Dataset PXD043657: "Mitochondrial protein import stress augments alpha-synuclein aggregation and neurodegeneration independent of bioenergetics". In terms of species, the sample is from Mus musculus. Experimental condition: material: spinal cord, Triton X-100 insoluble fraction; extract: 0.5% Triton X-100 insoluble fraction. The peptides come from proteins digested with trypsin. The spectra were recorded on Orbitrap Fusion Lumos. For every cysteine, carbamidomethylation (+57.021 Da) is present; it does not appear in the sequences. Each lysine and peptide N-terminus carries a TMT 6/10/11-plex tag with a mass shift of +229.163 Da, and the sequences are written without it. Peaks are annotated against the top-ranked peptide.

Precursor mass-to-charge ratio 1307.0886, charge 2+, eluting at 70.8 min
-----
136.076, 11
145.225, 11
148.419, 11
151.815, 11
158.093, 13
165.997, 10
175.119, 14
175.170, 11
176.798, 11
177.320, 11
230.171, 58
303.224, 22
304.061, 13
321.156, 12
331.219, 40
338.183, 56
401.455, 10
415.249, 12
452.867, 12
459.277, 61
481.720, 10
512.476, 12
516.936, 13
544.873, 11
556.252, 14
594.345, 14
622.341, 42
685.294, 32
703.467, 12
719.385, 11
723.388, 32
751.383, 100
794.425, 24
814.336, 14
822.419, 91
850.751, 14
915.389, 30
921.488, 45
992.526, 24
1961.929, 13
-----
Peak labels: 175.119: y1 +R, 338.183: y2 +Y, 556.252: y3 +W[Dioxidation], 685.294: y4 +E, 814.336: y5 +E, 915.389: y6 +T, 331.219: b1 +T, 459.277: b2 +Q, 622.341: b3 +Y, 751.383: b4 +E, 822.419: b5 +A, 921.488: b6 +V, 992.526: b7 +A, 158.093: y1-NH3, 321.156: y2-NH3, 303.224: a1, 594.345: a3, 723.388: a4, 794.425: a5, 136.076: Imm-Y, 230.171: tag ion
Peptide: TQYEAVATSNM[Oxidation]QETEEW[Dioxidation]YR
Probability: 90%
Error: +3.3 ppm
Intensity explained: 77%
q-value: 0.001
Protein match: Glial fibrillary acidic protein (Gfap, P03995)
Position in protein: 237-255
Organism: Mus musculus
Measured neutral mass: 2612.163 Da
Order not shown by the fragments: T8-E13